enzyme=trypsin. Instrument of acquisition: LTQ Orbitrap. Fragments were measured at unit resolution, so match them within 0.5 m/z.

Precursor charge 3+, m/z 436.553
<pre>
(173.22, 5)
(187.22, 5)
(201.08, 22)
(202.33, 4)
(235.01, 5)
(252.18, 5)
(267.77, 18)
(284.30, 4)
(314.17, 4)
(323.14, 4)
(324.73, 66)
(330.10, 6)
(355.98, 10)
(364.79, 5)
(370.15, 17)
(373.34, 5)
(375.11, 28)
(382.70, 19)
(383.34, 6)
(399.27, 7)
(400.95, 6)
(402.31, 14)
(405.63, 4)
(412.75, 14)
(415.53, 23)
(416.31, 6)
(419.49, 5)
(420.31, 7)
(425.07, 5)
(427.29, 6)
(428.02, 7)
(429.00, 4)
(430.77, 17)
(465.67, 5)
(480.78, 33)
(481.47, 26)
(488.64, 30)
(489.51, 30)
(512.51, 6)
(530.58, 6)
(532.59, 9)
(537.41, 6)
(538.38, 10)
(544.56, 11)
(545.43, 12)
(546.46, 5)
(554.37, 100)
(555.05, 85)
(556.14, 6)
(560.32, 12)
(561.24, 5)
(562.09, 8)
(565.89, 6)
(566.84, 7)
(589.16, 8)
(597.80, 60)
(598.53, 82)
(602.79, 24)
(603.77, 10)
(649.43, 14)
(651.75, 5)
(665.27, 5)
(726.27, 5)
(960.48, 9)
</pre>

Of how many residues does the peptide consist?
It has 11 residues.

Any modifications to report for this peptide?
Yes, the following: oxidation on M3 and a heavy SILAC label on K11.

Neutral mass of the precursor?
The neutral mass is 1306.637 Da, from (m/z − 1.00728) × 3.

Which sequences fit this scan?
ISM(+15.99)PDVDLHMK(+6.02) 90%; or ISMP(+15.99)DVDLHMK(+6.02) 5%
Localization is not certain.

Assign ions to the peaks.
- 173.22: a2
- 201.08: b2
- 267.77: y4²⁺
- 284.30: y2
- 370.15: y9³⁺
- 375.11: y6²⁺
- 427.29: b4-H2O
- 430.77: p-H2O³⁺
- 480.78: y8²⁺
- 545.43: y9-H2O²⁺
- 554.37: y9²⁺
- 560.32: b5
- 561.24: b5 isotope
- 597.80: y10²⁺
- 649.43: y5
- 960.48: y8

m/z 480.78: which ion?
Ion y8²⁺ is the peak at m/z 480.78: the last 8 residues (PDVDLHMK), charge 2+.

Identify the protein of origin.
AHNAK nucleoprotein (Ahnak, E9Q616), residues 945 to 955.

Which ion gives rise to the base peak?
m/z 554.37 is assigned as y9²⁺, that is, the last 9 residues (MPDVDLHMK), charge 2+.